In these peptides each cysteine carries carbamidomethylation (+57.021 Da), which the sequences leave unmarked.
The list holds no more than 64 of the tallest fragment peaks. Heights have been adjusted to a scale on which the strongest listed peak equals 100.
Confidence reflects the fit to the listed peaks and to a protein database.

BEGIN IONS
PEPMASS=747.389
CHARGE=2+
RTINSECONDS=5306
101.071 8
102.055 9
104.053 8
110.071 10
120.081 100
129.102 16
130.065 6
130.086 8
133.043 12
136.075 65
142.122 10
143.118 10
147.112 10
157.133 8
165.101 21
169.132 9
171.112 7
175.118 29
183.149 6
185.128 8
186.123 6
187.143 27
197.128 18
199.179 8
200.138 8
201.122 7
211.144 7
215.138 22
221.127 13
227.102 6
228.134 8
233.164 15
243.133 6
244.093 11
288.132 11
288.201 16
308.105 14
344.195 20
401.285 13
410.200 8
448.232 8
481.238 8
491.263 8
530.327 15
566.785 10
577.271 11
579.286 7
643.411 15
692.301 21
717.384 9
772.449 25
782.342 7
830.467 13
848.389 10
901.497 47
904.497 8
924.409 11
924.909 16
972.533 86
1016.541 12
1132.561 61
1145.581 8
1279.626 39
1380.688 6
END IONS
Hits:
1) LTFCAEELEILR [99%]
Modified residues: only the fixed ones
Theoretical neutral mass: 1492.7596 Da
Measured neutral mass: 1492.763 Da
Residues whose order the peaks leave open: none
Peak labels: 175.118 is y1, 288.201 is y2, 401.285 is y3, 530.327 is y4, 643.411 is y5, 772.449 is y6, 901.497 is y7, 972.533 is y8, 1132.561 is y9, 566.785 is y9^2+, 1279.626 is y10, 1380.688 is y11, 215.138 is b2, 197.128 is b2-H2O, 344.195 is b3-H2O, 187.143 is a2, 243.133 is int. EL, 308.105 is int. FC, 102.055 is imm(E), 120.081 is imm(F), 133.043 is imm(C(cam))

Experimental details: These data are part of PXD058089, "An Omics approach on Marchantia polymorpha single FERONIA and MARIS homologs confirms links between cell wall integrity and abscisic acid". Source species: Marchantia polymorpha. Conditions of this sample: run type: fraction series; material: thallus with rhizoids; pooled conditions: Tak-1, Tak-2, Mpfer-1, Mpmri-1; extract: strong cation exchange fractionation; fraction: SCX fraction 8. Proteins were digested with trypsin. The spectra come from Q Exactive Plus, and fragmentation was by HCD.